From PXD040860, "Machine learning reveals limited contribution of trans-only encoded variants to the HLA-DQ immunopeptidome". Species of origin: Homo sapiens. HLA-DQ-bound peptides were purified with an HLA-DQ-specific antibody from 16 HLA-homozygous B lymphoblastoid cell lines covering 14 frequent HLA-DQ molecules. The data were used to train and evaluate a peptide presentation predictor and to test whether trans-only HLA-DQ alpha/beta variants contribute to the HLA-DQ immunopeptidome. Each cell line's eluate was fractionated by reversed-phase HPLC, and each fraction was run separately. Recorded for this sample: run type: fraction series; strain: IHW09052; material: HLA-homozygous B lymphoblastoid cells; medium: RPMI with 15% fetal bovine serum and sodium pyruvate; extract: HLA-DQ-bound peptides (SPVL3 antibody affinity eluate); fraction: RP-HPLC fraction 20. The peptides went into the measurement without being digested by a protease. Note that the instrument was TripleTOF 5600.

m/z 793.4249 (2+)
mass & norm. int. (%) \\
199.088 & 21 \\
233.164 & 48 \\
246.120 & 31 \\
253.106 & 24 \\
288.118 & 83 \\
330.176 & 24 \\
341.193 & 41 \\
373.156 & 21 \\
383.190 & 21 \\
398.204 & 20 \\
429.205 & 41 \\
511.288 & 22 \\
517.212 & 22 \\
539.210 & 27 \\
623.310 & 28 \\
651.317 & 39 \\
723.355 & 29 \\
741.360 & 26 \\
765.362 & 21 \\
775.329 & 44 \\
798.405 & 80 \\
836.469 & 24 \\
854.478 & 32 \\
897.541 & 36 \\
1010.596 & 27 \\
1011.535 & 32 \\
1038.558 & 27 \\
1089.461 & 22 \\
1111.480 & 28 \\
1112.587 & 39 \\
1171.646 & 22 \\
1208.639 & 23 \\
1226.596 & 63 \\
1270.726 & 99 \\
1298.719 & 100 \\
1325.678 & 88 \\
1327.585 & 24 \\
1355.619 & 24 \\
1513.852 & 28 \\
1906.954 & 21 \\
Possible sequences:
#1 FIVNTNVPRASVPDG [90%]
Modifications: none
Molecular formula: C70H112N20O22
Theoretical neutral mass: 1584.8260 Da
Share of listed intensity explained: 46%
Bonds covered: 6 of 14
From protein: Macrophage migration inhibitory factor (MIF, P14174)
Taxon: Homo sapiens
Observed mass: 1584.835 Da
Explained peaks:
y3: 288.118
y8: 798.405
y10: 1011.535
y11: 1112.587
y12: 1226.596
y13: 1325.678
b12: 1298.719
a2: 233.164
a12: 1270.726
VNTN internal: 429.205